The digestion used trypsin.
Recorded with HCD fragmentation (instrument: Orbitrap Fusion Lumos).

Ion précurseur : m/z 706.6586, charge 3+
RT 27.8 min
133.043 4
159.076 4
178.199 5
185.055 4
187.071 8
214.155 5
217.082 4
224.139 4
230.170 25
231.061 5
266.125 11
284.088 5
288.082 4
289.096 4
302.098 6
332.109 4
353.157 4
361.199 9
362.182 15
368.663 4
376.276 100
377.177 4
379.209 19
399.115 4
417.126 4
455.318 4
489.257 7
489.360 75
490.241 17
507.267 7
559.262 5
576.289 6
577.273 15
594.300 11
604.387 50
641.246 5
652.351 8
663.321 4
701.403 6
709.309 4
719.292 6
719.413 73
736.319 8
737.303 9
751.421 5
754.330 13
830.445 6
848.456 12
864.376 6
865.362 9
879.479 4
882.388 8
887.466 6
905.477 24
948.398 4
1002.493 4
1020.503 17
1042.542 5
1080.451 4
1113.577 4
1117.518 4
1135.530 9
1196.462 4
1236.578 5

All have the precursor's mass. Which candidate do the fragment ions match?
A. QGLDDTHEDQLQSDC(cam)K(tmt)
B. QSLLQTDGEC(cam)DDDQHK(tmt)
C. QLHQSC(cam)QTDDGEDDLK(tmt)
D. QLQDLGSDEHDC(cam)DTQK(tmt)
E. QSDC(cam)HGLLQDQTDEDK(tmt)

C; QLHQSC(cam)QTDDGEDDLK(tmt).

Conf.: near certain
Annotated peaks: 133.043 imm(C(cam)), 159.076 internal GE-CO, 187.071 internal GE, 214.155 a2, 217.082 internal TD, 224.139 b2-H2O, 230.170 cleaved tag, 231.061 internal DD, 266.125 internal HQ, 284.088 internal DGE-H2O, 288.082 internal DDG, 289.096 internal C(cam)Q, 302.098 internal DGE, 332.109 internal TDD, 353.157 internal HQS, 361.199 b3-H2O, 362.182 b3-NH3, 368.663 b6-H2O++, 376.276 y1, 379.209 b3, 417.126 internal DDGE, 489.257 b4-H2O, 489.360 y2, 490.241 b4-NH3, 507.267 b4, 559.262 y8-H2O++, 576.289 b5-H2O, 577.273 b5-NH3, 594.300 b5, 604.387 y3, 701.403 y4-H2O, 719.413 y4, 736.319 b6-H2O, 737.303 b6-NH3, 754.330 b6, 830.445 y5-H2O, 848.456 y5, 864.376 b7-H2O, 865.362 b7-NH3, 882.388 b7, 887.466 y6-H2O, 905.477 y6, 1002.493 y7-H2O, 1020.503 y7, 1080.451 b9-H2O, 1117.518 y8-H2O, 1135.530 y8, 1196.462 b10-NH3, 1236.578 y9